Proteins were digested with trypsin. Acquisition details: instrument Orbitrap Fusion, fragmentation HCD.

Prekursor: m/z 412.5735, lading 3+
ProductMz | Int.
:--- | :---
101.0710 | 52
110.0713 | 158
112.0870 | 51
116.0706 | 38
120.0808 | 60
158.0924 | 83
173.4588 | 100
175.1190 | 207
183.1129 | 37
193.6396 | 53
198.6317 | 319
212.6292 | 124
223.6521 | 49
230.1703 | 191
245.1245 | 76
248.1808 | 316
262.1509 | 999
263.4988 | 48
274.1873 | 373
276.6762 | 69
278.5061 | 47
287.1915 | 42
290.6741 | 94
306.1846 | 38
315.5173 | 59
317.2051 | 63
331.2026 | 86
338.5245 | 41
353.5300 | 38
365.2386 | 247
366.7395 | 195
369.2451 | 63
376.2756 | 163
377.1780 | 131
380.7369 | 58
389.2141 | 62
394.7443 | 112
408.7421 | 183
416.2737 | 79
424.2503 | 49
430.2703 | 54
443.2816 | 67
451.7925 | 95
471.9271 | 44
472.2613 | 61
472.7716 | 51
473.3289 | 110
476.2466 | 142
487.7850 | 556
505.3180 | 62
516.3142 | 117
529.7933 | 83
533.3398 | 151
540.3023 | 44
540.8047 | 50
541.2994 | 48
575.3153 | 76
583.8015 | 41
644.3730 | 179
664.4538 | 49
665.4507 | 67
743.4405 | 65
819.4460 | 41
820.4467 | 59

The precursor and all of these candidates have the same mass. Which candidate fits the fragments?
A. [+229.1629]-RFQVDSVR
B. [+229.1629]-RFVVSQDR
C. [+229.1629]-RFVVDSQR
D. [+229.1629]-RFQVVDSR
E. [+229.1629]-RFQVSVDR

Pick D, [+229.1629]-RFQVVDSR. b and y ions matched to peaks: 8 for A, 3 for B, 3 for C, 11 for D and 9 for E.

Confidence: firm
What each peak is: 175.1190 [y1], 262.1509 [y2], 377.1780 [y3], 476.2466 [y4], 575.3153 [y5], 193.6396 [b1²⁺], 533.3398 [b2], 331.2026 [b3²⁺], 380.7369 [b4²⁺], 430.2703 [b5²⁺], 487.7850 [b6²⁺], 158.0924 [y1-NH3], 245.1245 [y2-NH3], 516.3142 [b2-NH3], 644.3730 [b3-NH3], 743.4405 [b4-NH3], 101.0710 [Imm-Q], 112.0870 [Imm-R-NH3], 120.0808 [Imm-F], 230.1703 [intact tag]